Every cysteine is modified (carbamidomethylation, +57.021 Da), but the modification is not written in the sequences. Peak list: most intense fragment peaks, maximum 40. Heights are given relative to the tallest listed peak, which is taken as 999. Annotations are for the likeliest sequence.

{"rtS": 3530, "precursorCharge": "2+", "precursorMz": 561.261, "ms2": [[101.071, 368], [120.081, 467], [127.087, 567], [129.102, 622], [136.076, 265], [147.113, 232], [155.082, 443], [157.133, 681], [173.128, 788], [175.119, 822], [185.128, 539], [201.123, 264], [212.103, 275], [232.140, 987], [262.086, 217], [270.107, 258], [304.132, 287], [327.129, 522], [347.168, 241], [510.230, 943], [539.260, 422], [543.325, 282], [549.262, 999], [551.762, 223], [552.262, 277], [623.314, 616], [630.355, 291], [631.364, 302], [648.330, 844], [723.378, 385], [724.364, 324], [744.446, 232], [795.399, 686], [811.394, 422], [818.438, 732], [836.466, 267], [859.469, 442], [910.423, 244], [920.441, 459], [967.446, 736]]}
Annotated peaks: 175.119: y1 +R; 549.262: y5; 648.330: y6 +V; 795.399: y7 +F; 910.423: y8 +D; 967.446: y9 +G; 155.082: b2 +GP; 212.103: b3 +G; 327.129: b4 +D; 127.087: a2; 552.262: p-18^2; 270.107: int. PGD; 120.081: immonium F
Call: GPGDFVSTADR
Assignment confidence: very likely
Also possible: n/a
Modifications: none | Molecular formula: C47H72N14O18 | Calculated mass: 1120.5149 Da | Intensity explained: 38% | Bond coverage: 6 of 10 | Neutral mass: 1120.507 Da | Order taken from the database: G1-P2, S7-D10
Probable co-eluting peptide: LAGLKDSGQSTLYDGR/3 at m/z 560.96, with 185.128: b2; 232.140: y2; 347.168: y3; 510.230: y4; 623.314: y5; 724.364: y6; 811.394: y7

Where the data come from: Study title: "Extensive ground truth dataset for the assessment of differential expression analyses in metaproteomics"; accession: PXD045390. Enzyme used for proteolysis: trypsin. Instrument: Orbitrap Exploris 480 (fragmentation by HCD).